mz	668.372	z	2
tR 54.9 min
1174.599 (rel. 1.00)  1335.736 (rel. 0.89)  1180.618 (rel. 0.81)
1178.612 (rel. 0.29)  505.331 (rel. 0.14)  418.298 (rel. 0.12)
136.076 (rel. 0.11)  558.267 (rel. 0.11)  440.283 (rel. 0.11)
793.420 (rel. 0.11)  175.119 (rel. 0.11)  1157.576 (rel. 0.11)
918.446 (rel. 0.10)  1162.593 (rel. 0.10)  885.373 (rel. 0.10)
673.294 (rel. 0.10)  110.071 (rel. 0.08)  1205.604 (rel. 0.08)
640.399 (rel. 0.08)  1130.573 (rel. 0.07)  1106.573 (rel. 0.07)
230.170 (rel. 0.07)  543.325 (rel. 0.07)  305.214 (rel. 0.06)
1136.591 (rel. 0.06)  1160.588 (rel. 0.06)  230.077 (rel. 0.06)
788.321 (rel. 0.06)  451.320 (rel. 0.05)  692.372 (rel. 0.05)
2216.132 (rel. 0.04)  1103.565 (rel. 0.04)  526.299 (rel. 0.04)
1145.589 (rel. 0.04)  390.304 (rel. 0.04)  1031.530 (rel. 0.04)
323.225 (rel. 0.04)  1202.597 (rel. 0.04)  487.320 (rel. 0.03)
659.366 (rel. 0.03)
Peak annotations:
y1	175.12
y5	543.33
y8	918.45
b1	418.30
b3	692.37
b4	793.42
y5-NH3	526.30
a1	390.30
p-H2O++	659.37
p	1335.74
cleaved tag	305.21
Ranked matches:
#1 [+304.2071]-LC[+57.0215]NTPLASR	0.90
Calculated monoisotopic mass: 1334.7301 Da
Matched intensity: 29%
Backbone bonds with an ion: 4 of 8
Protein match: Zinc finger protein-like 1 (Zfpl1, A6HZD4)
Measured neutral mass: 1334.729 Da

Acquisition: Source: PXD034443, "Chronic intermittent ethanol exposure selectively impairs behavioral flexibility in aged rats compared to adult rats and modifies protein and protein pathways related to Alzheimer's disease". The sample originates from Rattus norvegicus. Recorded for this sample: material: hippocampus; time: young adult (8 weeks old at start); tmt mix: ethanol gavage and water gavage rats; fraction: 8. The enzyme used for digestion was trypsin. Spectra were acquired on Q Exactive HF.